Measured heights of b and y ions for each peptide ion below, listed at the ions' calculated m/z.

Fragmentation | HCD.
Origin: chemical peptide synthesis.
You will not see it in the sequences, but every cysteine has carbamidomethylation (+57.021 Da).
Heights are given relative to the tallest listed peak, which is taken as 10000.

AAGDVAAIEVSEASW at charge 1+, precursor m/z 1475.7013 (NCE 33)
BEGIN PEAKS
{143.081, 895} b2
{200.103, 260} b3
{205.097, 726} y1
{292.129, 693} y2
{315.130, 5176} b4
{363.166, 259} y3
{414.198, 7031} b5
{485.235, 9326} b6
{556.273, 10000} b7
{669.357, 3301} b8
{798.399, 2891} b9
{897.468, 714} b10
END PEAKS

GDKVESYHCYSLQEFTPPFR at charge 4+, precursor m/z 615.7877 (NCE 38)
BEGIN PEAKS
{173.056, 153} b2
{175.119, 1316} y1
{210.124, 169} y3++
{258.650, 2128} y4++
{301.151, 356} b3
{309.174, 165} y5++
{322.187, 331} y2
{400.219, 1140} b4
{419.240, 3384} y3
{458.712, 214} b8++
{511.259, 108} y8++
{516.293, 10000} y4
{529.262, 444} b5
{538.727, 667} b9++
{616.294, 501} b6
{617.341, 2715} y5
{620.259, 593} b10++
{663.775, 1327} b11++
{720.317, 423} b12++
{764.409, 1276} y6
{779.357, 214} b7
{784.346, 438} b13++
{848.867, 222} b14++
{893.452, 634} y7
{916.416, 402} b8
{1239.510, 209} b10
{1326.542, 204} b11
END PEAKS

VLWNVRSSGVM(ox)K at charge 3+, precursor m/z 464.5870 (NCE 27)
BEGIN PEAKS
{147.113, 218} y1
{213.160, 892} b2
{294.148, 264} y2
{390.705, 67} y7++
{393.217, 18} y3
{399.239, 28} b3
{440.239, 118} y8++
{450.238, 49} y4
{471.761, 11} b8++
{497.261, 961} y9++
{500.272, 24} b9++
{513.282, 26} b4
{537.270, 23} y5
{590.301, 10000} y10++
{624.302, 74} y6
{646.843, 3093} y11++
{780.403, 38} y7
{879.472, 45} y8
{942.516, 18} b8
{993.515, 76} y9
{999.537, 104} b9
END PEAKS

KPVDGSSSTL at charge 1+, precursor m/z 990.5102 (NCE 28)
BEGIN PEAKS
{226.155, 1703} b2
{325.223, 5903} b3
{440.250, 10000} b4
{497.272, 2668} b5
{584.304, 4519} b6
{666.294, 1490} y7
{671.336, 3674} b7
{758.368, 4634} b8
{765.362, 745} y8
{859.416, 5186} b9
{862.415, 7886} y9
END PEAKS

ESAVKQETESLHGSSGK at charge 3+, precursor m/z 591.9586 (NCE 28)
BEGIN PEAKS
{147.113, 1348} y1
{204.134, 635} y2
{217.082, 1237} b2
{286.643, 5312} y6++
{288.119, 2385} b3
{291.166, 471} y3
{343.185, 1118} y7++
{378.198, 884} y4
{386.695, 3867} b7++
{386.701, 3867} y8++
{435.220, 6890} y5
{437.219, 356} b8++
{451.222, 764} y9++
{501.741, 2205} b9++
{501.746, 2205} y10++
{545.257, 663} b10++
{566.267, 1026} y11++
{572.279, 8857} y6
{630.297, 3237} y12++
{643.341, 610} b6
{670.328, 2211} b12++
{685.363, 2275} y7
{694.344, 10000} y13++
{698.839, 662} b13++
{742.355, 142} b14++
{743.878, 2942} y14++
{772.384, 4231} b7
{772.395, 4231} y8
{779.397, 4231} y15++
{785.871, 180} b15++
{814.382, 2461} b16++
{822.913, 1500} y16++
{873.431, 525} b8
{901.437, 1567} y9
{1002.474, 1453} b9
{1002.485, 1453} y10
{1089.506, 882} b10
{1131.528, 433} y11
{1202.590, 908} b11
{1259.586, 421} y12
END PEAKS

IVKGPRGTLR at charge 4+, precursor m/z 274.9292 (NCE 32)
BEGIN PEAKS
{175.119, 5645} y1
{288.203, 773} y2
{350.217, 1214} y6++
{378.727, 10000} y7++
{389.251, 309} y3
{442.775, 8765} y8++
{446.272, 3225} y4
END PEAKS

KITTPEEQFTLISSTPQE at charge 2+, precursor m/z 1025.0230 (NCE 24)
BEGIN PEAKS
{242.186, 50} b2
{276.119, 183} y2
{343.234, 120} b3
{373.172, 10000} y3
{444.282, 435} b4
{474.219, 787} y4
{561.251, 198} y5
{588.301, 35} b10++
{644.843, 162} b11++
{648.284, 1061} y6
{670.377, 96} b6
{701.385, 301} b12++
{744.901, 180} b13++
{761.368, 476} y7
{799.420, 157} b7
{838.941, 64} b15++
{874.452, 164} y8
{927.478, 220} b8
{951.496, 154} b17++
{975.499, 141} y9
{1074.547, 269} b9
{1122.568, 41} y10
{1175.594, 241} b10
{1250.626, 32} y11
{1288.678, 452} b11
{1401.762, 751} b12
{1488.794, 135} b13
{1676.874, 104} b15
END PEAKS

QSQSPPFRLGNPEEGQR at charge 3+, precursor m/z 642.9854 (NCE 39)
BEGIN PEAKS
{175.119, 7495} y1
{216.098, 2285} b2
{344.156, 721} b3
{358.172, 1536} y6++
{360.199, 3215} y3
{489.242, 3423} y4
{618.284, 1285} y5
{700.357, 6665} y12++
{715.337, 3625} y6
{748.884, 10000} y13++
{792.400, 3906} y14++
{829.380, 1000} y7
{856.429, 1798} y15++
{886.401, 2206} y8
{899.945, 2230} y16++
{999.485, 1890} y9
END PEAKS

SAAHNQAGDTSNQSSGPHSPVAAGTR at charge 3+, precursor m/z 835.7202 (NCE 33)
BEGIN PEAKS
{159.076, 737} b2
{175.119, 1282} y1
{276.167, 306} y2
{333.188, 1300} y3
{367.172, 5068} b4
{404.225, 1307} y4
{448.241, 657} y9++
{475.262, 2227} y5
{477.207, 430} b10++
{481.215, 4204} b5
{496.767, 1462} y10++
{525.278, 1661} y11++
{568.794, 1476} y12++
{609.274, 2839} b6
{612.310, 1447} y13++
{641.774, 380} b13++
{671.383, 10000} y7
{676.339, 339} y14++
{680.311, 2325} b7
{733.361, 544} y15++
{737.333, 701} b8
{758.416, 6646} y8
{776.877, 649} y16++
{827.401, 3328} y17++
{852.359, 1799} b9
{874.373, 867} b18++
{884.914, 602} y18++
{895.474, 1196} y9
{913.425, 4316} y19++
{917.889, 1216} b19++
{948.943, 5356} y20++
{953.407, 505} b10
{992.527, 2771} y10
{1012.973, 1821} y21++
{1049.549, 3289} y11
{1069.994, 3811} y22++
{1136.581, 2244} y12
{1138.524, 750} y23++
{1154.482, 603} b12
{1223.613, 1993} y13
{1351.671, 547} y14
{1513.626, 526} b16
END PEAKS

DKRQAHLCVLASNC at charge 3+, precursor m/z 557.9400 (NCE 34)
BEGIN PEAKS
{179.048, 10000} y1
{244.129, 30} b2
{293.091, 1281} y2
{368.696, 532} b6++
{380.123, 257} y3
{400.230, 149} b3
{425.238, 1345} b7++
{451.161, 46} y4
{505.253, 6294} b8++
{528.289, 84} b4
{554.788, 9771} b9++
{599.326, 333} b5
{611.330, 6558} b10++
{646.848, 4380} b11++
{690.364, 1479} b12++
{736.385, 632} b6
{747.386, 678} b13++
{849.469, 544} b7
{1108.568, 117} b9
{1221.652, 31} b10
END PEAKS

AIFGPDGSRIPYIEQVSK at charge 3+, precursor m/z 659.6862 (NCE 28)
BEGIN PEAKS
{147.113, 363} y1
{185.128, 3130} b2
{234.145, 1072} y2
{332.197, 489} b3
{333.213, 427} y3
{389.218, 382} b4
{451.230, 84} b9++
{461.272, 413} y4
{482.261, 378} y8++
{486.271, 41} b5
{590.314, 497} y5
{601.298, 46} b6
{616.854, 92} y10++
{658.320, 90} b7
{660.370, 1740} y11++
{688.880, 2507} y12++
{703.398, 358} y6
{746.394, 1078} y13++
{794.920, 5229} y14++
{823.431, 8018} y15++
{866.462, 217} y7
{896.965, 10000} y16++
{901.453, 96} b9
{953.507, 101} y17++
{963.515, 719} y8
{1014.537, 69} b10
{1076.599, 77} y9
{1376.753, 55} y12
END PEAKS

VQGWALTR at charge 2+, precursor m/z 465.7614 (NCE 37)
BEGIN PEAKS
{175.119, 2174} y1
{228.134, 1537} b2
{276.167, 1204} y2
{285.156, 554} b3
{323.687, 39} y5++
{389.251, 1475} y3
{460.288, 3123} y4
{646.367, 1750} y5
{703.389, 10000} y6
{831.447, 1276} y7
END PEAKS

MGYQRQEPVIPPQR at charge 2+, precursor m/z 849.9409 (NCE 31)
BEGIN PEAKS
{175.119, 2715} y1
{400.230, 649} y3
{480.191, 440} b4
{495.727, 495} b8++
{497.283, 10000} y4
{610.367, 1020} y5
{636.292, 1467} b5
{674.378, 452} y11++
{806.488, 8159} y7
{893.393, 4937} b7
{935.531, 1009} y8
{1063.589, 1877} y9
{1089.515, 1071} b9
{1202.599, 8335} b10
{1299.651, 397} b11
{1524.763, 1932} b13
END PEAKS

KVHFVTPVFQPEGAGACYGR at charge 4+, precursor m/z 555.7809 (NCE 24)
BEGIN PEAKS
{175.119, 802} y1
{232.140, 767} y2
{278.121, 1339} y4++
{313.639, 446} y5++
{342.150, 1559} y6++
{356.711, 888} b6++
{395.204, 1720} y3
{405.237, 1064} b7++
{406.179, 504} y8++
{454.771, 3408} b8++
{489.598, 1254} b13+++
{512.298, 692} b4
{513.277, 833} b14+++
{519.227, 6567} y10++
{528.305, 4146} b9++
{592.335, 10000} b10++
{626.271, 1541} y5
{683.293, 6328} y6
{705.382, 2323} b12++
{733.893, 2336} b13++
{754.330, 1049} y7
{769.412, 1012} b14++
{797.922, 2030} b15++
{811.352, 5244} y8
{833.441, 948} b16++
{908.535, 1129} b8
{1037.447, 1569} y10
END PEAKS